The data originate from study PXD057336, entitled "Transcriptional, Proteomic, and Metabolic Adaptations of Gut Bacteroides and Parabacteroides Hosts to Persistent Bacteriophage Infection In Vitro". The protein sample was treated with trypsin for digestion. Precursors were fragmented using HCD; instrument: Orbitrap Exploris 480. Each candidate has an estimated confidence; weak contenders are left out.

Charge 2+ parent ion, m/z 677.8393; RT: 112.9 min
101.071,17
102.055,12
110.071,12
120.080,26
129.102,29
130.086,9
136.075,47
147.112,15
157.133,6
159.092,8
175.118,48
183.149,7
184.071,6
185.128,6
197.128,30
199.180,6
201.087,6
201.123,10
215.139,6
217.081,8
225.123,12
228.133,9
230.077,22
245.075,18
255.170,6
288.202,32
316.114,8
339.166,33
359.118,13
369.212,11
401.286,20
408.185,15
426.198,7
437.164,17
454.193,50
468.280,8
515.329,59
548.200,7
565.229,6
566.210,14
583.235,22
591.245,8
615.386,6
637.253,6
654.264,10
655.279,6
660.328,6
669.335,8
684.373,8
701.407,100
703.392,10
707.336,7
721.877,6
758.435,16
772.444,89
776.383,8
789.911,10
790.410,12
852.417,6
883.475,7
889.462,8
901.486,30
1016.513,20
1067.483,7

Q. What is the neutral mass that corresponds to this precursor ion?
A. 1353.664 Da, from (m/z − 1.00728) × 2.

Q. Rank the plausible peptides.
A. (pyro)-QLNDEAWNLLR 99%

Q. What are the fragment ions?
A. {"immonium Q": 101.071, "immonium E": 102.055, "immonium W": 159.092, "y1": 175.118, "a2": 197.128, "EA internal": 201.087, "DE-CO internal": 217.081, "b2": 225.123, "LN internal": 228.133, "ND internal": 230.077, "DE internal": 245.075, "y2": 288.202, "DEA internal": 316.114, "b3": 339.166, "NDE internal": 359.118, "y3": 401.286, "a4": 426.198, "b4-NH3": 437.164, "b4": 454.193, "y4": 515.329, "b5-H2O": 565.229, "b5-NH3": 566.210, "b5": 583.235, "y5": 701.407, "y6": 772.444, "y7-H2O": 883.475, "y7": 901.486, "y8": 1016.513, "b9": 1067.483}